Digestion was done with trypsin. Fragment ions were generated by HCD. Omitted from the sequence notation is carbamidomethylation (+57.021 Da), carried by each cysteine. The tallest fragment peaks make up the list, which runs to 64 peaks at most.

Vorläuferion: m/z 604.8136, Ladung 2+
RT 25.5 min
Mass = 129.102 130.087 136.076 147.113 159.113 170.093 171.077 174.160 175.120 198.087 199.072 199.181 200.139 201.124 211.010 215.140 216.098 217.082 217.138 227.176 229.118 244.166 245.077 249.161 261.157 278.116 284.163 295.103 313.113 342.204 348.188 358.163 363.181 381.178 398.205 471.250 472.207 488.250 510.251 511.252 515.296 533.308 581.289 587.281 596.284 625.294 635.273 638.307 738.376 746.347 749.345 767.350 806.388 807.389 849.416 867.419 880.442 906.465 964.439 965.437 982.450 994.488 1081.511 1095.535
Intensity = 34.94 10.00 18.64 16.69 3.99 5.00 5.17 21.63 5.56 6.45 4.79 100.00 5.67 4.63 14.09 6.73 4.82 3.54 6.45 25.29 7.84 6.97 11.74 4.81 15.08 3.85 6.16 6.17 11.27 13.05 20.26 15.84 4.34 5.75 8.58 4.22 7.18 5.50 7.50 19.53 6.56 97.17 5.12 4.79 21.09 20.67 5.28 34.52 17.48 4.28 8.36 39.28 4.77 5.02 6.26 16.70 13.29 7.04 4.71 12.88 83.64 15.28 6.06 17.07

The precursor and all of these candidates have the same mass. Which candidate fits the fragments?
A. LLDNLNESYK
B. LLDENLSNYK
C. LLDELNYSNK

C = LLDELNYSNK. Matches (b and y ions) = 6 for A, 9 for B and 12 for C.

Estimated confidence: confident, 99%
Annotated peaks: a2 199.181; y8 982.450; y1-H2O 129.102; b2 227.176; y5 625.294; y3 348.188; y4 511.252; immonium Y 136.076; y6 738.376; y9 1095.535; y7 867.419; y1 147.113; int(LDE) 358.163; y2 261.157; b3 342.204; int(DE) 245.077; y1-NH3 130.087; int(LD) 229.118; int(DELN) 472.207; y7-H2O 849.416; y8-H2O 964.439; int(LD-CO) 201.124; b4 471.250; int(NY) 278.116; int(DE-CO) 217.082
Another precursor seems to contribute: QSNIEGAFMGR [z=2] - y1 175.120; b2 216.098; y3 363.181; y4 510.251; y5 581.289; y6 638.307; y7 767.350; y8 880.442; y10 1081.511